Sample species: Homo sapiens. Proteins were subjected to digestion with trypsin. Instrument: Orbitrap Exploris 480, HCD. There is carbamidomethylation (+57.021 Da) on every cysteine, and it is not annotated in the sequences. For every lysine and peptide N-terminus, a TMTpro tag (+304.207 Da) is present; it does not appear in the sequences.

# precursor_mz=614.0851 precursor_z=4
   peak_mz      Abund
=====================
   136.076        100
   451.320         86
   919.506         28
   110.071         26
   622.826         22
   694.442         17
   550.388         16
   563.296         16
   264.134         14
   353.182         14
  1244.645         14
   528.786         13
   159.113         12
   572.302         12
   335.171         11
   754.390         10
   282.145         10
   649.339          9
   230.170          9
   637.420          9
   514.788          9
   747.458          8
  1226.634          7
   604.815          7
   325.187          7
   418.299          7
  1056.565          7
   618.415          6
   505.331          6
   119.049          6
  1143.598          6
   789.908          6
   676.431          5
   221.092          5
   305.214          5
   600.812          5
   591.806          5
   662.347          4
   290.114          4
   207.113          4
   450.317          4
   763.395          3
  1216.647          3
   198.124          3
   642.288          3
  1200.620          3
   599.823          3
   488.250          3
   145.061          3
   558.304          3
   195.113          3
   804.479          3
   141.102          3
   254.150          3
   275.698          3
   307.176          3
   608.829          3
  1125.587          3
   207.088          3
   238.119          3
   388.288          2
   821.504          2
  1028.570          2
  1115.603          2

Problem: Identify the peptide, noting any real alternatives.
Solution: LSLEGDHSTPPSAYGSVK, 99%

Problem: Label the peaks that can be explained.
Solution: 110.071 Imm-H | 136.076 Imm-Y | 145.061 int. GS | 195.113 int. PP | 221.092 int. YG | 264.134 int. PPS-H2O | 275.698 y(2)++ | 282.145 int. PPS | 305.214 cleaved tag | 353.182 int. PPSA | 418.299 b(1) | 451.320 y(1) | 505.331 b(2) | 528.786 b(7)++ | 550.388 y(2) | 563.296 b(8)-H2O++ | 572.302 b(8)++ | 618.415 b(3) | 622.826 b(9)++ | 637.420 y(3) | 662.347 b(10)-H2O++ | 676.431 y(4)-H2O | 694.442 y(4) | 747.458 b(4) | 754.390 b(12)-H2O++ | 763.395 b(12)++ | 789.908 b(13)-H2O++ | 804.479 b(5) | 919.506 b(6) | 1028.570 a(7) | 1056.565 b(7) | 1115.603 a(8) | 1125.587 b(8)-H2O | 1143.598 b(8) | 1216.647 a(9) | 1226.634 b(9)-H2O | 1244.645 b(9)

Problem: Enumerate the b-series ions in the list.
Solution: b1, b2, b3, b4, b5, b6, b7, b8, b9 and b12.

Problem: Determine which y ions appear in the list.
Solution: y1, y2, y3 and y4.

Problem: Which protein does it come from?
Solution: Annexin A2 (ANXA2, P07355), residues 11 to 28; it is shared, with other genes numbering 1.